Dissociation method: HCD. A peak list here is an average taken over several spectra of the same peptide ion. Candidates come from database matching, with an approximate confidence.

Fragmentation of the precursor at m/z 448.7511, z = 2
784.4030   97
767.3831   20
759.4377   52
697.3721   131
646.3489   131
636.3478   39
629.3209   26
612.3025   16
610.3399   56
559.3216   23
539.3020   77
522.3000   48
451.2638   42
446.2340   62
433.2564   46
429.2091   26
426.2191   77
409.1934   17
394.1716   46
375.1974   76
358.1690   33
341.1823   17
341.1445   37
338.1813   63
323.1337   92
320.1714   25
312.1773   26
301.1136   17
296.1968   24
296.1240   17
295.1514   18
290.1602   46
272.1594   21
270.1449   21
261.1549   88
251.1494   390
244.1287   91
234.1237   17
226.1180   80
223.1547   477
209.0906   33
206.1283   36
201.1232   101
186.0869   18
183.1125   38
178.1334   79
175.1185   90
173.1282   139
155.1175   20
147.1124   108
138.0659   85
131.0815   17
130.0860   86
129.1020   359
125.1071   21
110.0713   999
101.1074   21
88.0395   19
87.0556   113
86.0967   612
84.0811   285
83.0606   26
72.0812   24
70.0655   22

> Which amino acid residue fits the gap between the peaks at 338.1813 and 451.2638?
The separation is 113.0825, consistent with leucine or isoleucine (L/I) at residue mass 113.0841.

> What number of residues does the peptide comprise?
Its length is 8 residues.

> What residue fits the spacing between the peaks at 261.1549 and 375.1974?
The spacing of 114.0425 matches asparagine (N), whose residue mass is 114.0429.

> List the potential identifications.
  HLSLANNK (0.99)

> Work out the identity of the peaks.
y1 147.1124
y2 261.1549
y3 375.1974
y4 446.2340
y5 559.3216
y6 646.3489
y7 759.4377
b2 251.1494
b3 338.1813
b4 451.2638
b5 522.3000
b6 636.3478
y1-H2O 129.1020
y1-NH3 130.0860
y2-NH3 244.1287
y3-NH3 358.1690
y4-NH3 429.2091
y6-NH3 629.3209
b3-H2O 320.1714
b4-H2O 433.2564
a2 223.1547
int. LS-CO 173.1282
int. LS-H2O 183.1125
int. AN 186.0869
int. LS 201.1232
int. SLA 272.1594
imm K-NH3 84.0811
imm L/I 86.0967
imm N 87.0556
imm K 101.1074
imm H 110.0713

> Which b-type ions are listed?
b2, b3, b4, b5 and b6.

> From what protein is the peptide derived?
Leucine-rich repeat-containing protein 15 (Lrrc15, Q80X72), residues 105 to 112.

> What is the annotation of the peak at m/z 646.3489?
The peak at m/z 646.3489 belongs to y6, i.e. the last 6 residues (SLANNK), charge 1+.

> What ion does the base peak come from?
Peak at m/z 110.0713, assigned imm H: the immonium ion of histidine.